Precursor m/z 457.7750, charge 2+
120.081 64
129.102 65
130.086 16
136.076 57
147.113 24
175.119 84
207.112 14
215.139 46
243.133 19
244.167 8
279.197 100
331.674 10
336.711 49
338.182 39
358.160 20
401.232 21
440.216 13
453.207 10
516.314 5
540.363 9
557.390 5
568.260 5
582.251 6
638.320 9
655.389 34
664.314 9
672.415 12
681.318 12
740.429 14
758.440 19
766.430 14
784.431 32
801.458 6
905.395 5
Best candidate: LEDILRR 45% / IEDLLRR 45%
Mass alone cannot separate the I and L versions.
Precursor neutral mass: 913.535 Da
Fragment matches (top candidate):
175.12  y1
215.14  a2
243.13  b2
279.20  y4^2+
336.71  y5^2+
358.16  b3
401.23  y6^2+
540.36  y4-17
557.39  y4
655.39  y5-17
672.42  y5
740.43  b6
784.43  y6-17
801.46  y6

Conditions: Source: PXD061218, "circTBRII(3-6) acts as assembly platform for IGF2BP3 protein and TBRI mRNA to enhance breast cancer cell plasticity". Taxonomy: Homo sapiens. The proteins underwent trypsin digestion. Precursors were fragmented using HCD; instrument: Orbitrap Exploris 480.